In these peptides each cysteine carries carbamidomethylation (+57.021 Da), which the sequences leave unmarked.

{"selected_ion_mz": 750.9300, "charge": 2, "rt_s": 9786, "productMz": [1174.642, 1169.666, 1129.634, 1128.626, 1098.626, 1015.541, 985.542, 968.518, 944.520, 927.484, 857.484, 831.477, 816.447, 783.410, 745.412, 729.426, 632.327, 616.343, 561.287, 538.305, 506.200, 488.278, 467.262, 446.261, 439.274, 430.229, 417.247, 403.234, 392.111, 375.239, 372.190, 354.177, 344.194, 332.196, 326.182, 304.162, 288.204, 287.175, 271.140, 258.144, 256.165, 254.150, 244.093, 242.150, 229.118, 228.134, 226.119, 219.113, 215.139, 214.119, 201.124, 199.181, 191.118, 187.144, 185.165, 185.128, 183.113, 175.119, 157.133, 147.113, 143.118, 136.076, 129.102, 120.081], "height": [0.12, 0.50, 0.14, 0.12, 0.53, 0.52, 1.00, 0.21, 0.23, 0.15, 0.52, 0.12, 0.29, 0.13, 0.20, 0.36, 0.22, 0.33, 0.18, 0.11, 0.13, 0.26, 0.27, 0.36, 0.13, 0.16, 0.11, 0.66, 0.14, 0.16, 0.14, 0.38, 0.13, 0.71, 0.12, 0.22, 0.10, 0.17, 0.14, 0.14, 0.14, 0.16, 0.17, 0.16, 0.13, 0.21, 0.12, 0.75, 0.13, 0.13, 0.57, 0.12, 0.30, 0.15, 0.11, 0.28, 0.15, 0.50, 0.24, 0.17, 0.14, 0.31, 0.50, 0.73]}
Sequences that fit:
#1 FAIAIQQIQAIER: very strong
Mods: none
Elemental formula: C68H113N19O19
Theoretical neutral mass: 1499.8460 Da
Mass error: -0.4 ppm
Cleavages seen: 11 of 12
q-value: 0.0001
Fragment matches:
y1+: 175.119
y2+: 304.162
y3+: 417.247
y4+: 488.278
y5+: 616.343
y6+: 729.426
y7+: 857.484
y8+: 985.542
y9+: 1098.626
y10+: 1169.666
b2+: 219.113
b3+: 332.196
b4+: 403.234
y8-NH3+: 968.518
a2+: 191.118
a4+: 375.239
int AI-CO: 157.133
int AI: 185.128
int IQ: 242.150
int AIA: 256.165
imm(F): 120.081

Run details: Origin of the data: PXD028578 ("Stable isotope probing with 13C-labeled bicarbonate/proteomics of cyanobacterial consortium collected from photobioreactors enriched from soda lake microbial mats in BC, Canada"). Conditions of this sample: organism: cyanobacterial consortium (Candidatus Phormidium alkaliphilum with heterotrophic bacteria); material: cell pellet; treatment: 13C-bicarbonate (2% 13C); setting: stirred photobioreactor, 16:8 h light:dark. Protease for the digest: trypsin. Spectra from Q Exactive, fragmentation method HCD.